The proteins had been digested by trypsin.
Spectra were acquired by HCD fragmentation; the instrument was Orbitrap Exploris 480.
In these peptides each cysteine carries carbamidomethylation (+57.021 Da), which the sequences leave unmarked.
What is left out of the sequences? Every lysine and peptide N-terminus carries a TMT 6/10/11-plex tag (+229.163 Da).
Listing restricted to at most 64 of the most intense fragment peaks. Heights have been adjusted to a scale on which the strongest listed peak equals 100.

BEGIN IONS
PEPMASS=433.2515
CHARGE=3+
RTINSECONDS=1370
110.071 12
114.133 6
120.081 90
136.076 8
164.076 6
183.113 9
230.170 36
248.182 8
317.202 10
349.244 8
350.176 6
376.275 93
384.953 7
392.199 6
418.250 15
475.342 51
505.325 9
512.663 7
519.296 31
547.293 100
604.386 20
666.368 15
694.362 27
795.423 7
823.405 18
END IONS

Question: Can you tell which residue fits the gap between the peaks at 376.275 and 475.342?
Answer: The observed gap, 99.067, agrees with the residue mass of valine (V), 99.068.

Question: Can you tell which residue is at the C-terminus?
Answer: Lysine (K).

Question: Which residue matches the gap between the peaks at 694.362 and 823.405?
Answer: The step is 129.043; glutamate (E) has residue mass 129.043 and matches it.

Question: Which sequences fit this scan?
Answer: STEFEVK (99%)

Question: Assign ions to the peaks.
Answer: 547.293 = b3, 376.275 = y1, 120.081 = F immonium, 475.342 = y2, 230.170 = whole tag, 519.296 = a3, 694.362 = b4, 604.386 = y3, 823.405 = b5, 666.368 = a4, 418.250 = b2, 317.202 = b1

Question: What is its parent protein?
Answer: Complement C3 (C3, P01024), residues 219 to 225.